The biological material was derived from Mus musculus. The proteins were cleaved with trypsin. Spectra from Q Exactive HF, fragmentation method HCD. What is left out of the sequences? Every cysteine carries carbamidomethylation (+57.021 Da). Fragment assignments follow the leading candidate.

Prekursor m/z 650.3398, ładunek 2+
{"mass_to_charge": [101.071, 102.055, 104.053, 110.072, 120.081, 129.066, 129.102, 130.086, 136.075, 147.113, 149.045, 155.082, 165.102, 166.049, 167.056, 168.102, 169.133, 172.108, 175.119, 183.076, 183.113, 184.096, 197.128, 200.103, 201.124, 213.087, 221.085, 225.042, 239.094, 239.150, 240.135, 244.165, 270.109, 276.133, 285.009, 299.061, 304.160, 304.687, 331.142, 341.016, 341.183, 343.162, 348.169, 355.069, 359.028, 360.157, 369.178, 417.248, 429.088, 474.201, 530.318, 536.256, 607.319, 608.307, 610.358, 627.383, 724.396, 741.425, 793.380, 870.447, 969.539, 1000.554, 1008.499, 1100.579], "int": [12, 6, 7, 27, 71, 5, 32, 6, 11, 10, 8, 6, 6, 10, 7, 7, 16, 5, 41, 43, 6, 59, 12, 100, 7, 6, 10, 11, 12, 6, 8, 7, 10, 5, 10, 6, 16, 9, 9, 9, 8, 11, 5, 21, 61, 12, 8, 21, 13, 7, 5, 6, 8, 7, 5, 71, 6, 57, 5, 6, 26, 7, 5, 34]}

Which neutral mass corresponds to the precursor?
The value is 1298.665 Da, the product of (m/z − 1.00728) and 2.

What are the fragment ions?
  175.119 y1 +R
  304.160 y2 +E
  417.248 y3 +L
  627.383 y5 +PI
  741.425 y6 +N
  969.539 y7 +K[Succinyl]
  1100.579 y8 +M
  200.103 b2 +AQ
  331.142 b3 +M
  610.358 y5-NH3
  724.396 y6-NH3
  183.076 b2-NH3
  172.108 a2
  343.162 int(K[Succinyl]N)
  360.157 int(MK[Succinyl])
  474.201 int(MK[Succinyl]N)
  101.071 Q immonium
  102.055 E immonium
  104.053 M immonium

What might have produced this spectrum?
AQMK[Succinyl]NPILER [near certain, 99%]

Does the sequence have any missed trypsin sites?
Zero.

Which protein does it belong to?
Syntaxin-binding protein 1 (Stxbp1, O08599), residues 162 to 171.

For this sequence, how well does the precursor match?
Referenced to the computed m/z of 650.3399, the error is -0.2 ppm.